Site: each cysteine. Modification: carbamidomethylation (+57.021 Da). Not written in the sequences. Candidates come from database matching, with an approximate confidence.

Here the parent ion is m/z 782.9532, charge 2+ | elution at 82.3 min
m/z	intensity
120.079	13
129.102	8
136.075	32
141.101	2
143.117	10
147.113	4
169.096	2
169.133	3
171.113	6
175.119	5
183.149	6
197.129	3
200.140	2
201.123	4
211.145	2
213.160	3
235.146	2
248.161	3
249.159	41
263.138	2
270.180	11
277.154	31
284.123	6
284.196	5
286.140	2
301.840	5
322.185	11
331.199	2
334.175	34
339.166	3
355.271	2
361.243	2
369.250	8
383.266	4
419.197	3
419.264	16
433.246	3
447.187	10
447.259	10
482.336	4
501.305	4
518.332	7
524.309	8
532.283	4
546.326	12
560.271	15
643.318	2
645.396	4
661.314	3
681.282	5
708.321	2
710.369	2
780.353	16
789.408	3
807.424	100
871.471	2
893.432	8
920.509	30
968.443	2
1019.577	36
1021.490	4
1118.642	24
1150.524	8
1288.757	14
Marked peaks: y_1+ = 147.113, y_2+ = 248.161, y_3+ = 361.243, y_4+ = 524.309, y_6+ = 710.369, y_7+ = 807.424, y_8+ = 920.509, y_9+ = 1019.577, y_10+ = 1118.642, y_12+ = 1288.757, b_2+ = 277.154, b_3+ = 334.175, b_4+ = 447.259, b_5+ = 546.326, b_6+ = 645.396, y_1-H2O+ = 129.102, y_7-H2O+ = 789.408, a_2+ = 249.159, a_4+ = 419.264, a_5+ = 518.332, internal LG-CO = 143.117, internal LG = 171.113, internal IP-CO = 183.149, internal IP = 211.145, internal LV = 213.160, internal GLV = 270.180, internal PGE = 284.123, internal LGL = 284.196, internal GLVV = 369.250, internal LGLV = 383.266, internal PGEY = 447.187, internal PGEYI = 560.271, internal PGEYIT = 661.314, Imm-Y = 136.075
Top hit: YLGLVVIPGEYITK
Certainty: 0.99
PTMs: none
Elemental formula: C76H121N15O20
Calculated mass: 1563.8912 Da
Error: +0.4 ppm
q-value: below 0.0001
Protein match: Sm domain-containing protein (SMACR_08060, A0A8S8ZQB4)
Location: 159-172
Protein's organism: Sordaria macrospora
Precursor neutral mass: 1563.892 Da
Order taken from the database: Y1-L2, G9-E10

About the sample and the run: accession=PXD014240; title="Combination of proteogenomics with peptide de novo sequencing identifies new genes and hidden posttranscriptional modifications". Origin (species): Sordaria macrospora. Recorded for this sample: strain: R19027 (wild type); genotype: wild type; genome: PRJNA391581; material: mycelium; time: 7 days; medium: BMM liquid medium; method: trypsin digestion, pH 8. Proteolysis: trypsin.